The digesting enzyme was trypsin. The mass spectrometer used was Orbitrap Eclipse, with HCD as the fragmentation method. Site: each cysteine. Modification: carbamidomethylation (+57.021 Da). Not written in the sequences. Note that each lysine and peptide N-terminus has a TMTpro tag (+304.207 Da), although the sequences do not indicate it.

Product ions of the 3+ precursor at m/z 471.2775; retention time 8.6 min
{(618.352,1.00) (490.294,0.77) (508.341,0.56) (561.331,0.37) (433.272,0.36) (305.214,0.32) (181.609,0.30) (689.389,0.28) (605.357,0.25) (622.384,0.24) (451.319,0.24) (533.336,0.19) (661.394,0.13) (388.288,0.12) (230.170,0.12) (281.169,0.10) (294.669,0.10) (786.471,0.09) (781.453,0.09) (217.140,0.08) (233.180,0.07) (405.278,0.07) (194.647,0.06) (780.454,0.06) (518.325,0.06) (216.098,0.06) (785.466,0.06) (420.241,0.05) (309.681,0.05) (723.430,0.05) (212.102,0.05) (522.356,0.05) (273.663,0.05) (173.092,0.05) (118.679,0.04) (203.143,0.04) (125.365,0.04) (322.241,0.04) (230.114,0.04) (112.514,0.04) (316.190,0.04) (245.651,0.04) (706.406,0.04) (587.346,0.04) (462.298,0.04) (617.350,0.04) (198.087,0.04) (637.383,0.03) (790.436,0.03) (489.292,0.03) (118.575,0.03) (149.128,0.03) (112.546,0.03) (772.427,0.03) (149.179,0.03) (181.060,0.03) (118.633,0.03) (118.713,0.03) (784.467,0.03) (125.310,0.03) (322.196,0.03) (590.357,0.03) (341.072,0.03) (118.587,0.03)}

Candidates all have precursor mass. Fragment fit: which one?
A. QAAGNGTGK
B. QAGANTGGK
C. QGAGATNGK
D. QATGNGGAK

Pick C, QGAGATNGK.

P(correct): 99%
Annotation: 173.09 [internal AT], 198.09 [internal TN-H2O], 212.10 [internal GAT-H2O], 216.10 [internal TN], 230.11 [internal GAT], 305.21 [whole tag], 405.28 [a1], 433.27 [b1], 451.32 [y1], 462.30 [a2], 490.29 [b2], 508.34 [y2], 533.34 [a3], 561.33 [b3], 590.36 [a4], 605.36 [y3-NH3], 618.35 [b4], 622.38 [y3], 661.39 [a5], 689.39 [b5], 706.41 [y4-NH3], 723.43 [y4], 772.43 [b6-H2O], 790.44 [b6]